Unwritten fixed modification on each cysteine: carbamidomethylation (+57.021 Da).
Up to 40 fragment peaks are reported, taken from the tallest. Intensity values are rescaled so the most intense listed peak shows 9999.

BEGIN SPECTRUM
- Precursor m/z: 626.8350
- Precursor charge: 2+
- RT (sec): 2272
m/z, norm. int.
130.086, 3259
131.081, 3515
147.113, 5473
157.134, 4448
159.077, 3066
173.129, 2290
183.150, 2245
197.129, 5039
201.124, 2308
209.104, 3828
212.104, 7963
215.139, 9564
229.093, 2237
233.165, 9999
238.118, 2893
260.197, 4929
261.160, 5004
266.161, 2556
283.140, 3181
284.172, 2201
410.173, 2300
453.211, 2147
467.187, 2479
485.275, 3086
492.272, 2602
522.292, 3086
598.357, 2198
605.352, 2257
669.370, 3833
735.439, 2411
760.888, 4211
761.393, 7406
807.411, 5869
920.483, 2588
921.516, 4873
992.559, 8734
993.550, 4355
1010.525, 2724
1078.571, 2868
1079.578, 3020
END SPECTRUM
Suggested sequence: EINNLFFDIK (prob. 0.99)
PTMs: none; Theoretical neutral mass: 1251.6499 Da; Error: +4.4 ppm; Bonds covered: 5 of 9; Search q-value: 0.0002; Neutral mass: 1251.655 Da; Residues whose order the peaks leave open: E1-I2, N3-L5, F7-D8
Annotation: 147.113 (y1 +K), 260.197 (y2 +I), 522.292 (y4 +FD), 669.370 (y5 +F), 1010.525 (y8 +NNL), 130.086 (y1-NH3), 453.211 (b4-H2O), 215.139 (a2), 410.173 (FFD internal)
Looks chimeric with: KVADALTNAVAHVDDMPNALSALSDLHAHK [z=5] - 284.172 (y2), 485.275 (b5), 598.357 (b6), 605.352 (y5), 807.411 (y7), 1078.571 (y10)

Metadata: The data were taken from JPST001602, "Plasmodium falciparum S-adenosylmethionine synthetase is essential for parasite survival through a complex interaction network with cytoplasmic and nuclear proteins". Sample details: organism: Plasmodium falciparum; strain: NF54; extract: streptavidin pull-down of biotinylated proteins; method: nanoLC-MS/MS Orbitrap Exploris 480 DDA positive mode. Digestion was done with trypsin. Tandem mass spectra were obtained by HCD.